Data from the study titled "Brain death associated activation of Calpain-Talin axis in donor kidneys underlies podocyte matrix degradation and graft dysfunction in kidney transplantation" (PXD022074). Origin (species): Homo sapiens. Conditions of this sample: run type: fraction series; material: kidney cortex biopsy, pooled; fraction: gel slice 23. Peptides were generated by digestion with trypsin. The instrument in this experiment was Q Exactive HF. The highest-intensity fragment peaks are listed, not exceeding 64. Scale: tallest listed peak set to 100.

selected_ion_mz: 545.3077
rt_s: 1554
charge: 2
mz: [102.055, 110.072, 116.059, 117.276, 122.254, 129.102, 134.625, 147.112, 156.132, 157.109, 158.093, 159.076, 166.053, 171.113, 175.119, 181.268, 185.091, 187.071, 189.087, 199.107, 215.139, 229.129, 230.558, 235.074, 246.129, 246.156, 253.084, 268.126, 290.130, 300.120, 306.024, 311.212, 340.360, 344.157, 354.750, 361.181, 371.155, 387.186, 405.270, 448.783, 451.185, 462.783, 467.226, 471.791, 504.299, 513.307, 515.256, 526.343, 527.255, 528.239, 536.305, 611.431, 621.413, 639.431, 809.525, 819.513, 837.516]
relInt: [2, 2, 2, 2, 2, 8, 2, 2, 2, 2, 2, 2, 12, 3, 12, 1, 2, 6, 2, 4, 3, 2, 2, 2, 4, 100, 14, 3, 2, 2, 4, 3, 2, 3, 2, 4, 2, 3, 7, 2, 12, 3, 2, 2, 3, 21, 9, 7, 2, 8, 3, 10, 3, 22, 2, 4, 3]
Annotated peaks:
102.055	y1-CH4SO
166.053	y1
189.087	y2-CH4SO
235.074	y2-H2O
253.084	y2
311.212	b5-H2O++
387.186	y4-CH4SO
451.185	y4
462.783	b8++
513.307	p-CH4SO++
526.343	b4
536.305	p-H2O++
611.431	a5
621.413	b5-H2O
639.431	b5
819.513	b7-H2O
837.516	b7
Match: RLQKLPTSM(+15.99)
Conf.: 0.98
Also possible: none in contention
Formula: C46H84N14O14S
Theoretical neutral mass: 1088.6012 Da
Error: -0.3 ppm
Share of listed intensity explained: 36%
Bond coverage: 4 of 8
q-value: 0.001
Protein: COX assembly mitochondrial protein homolog (CMC1, Q7Z7K0)
Protein positions: 98-106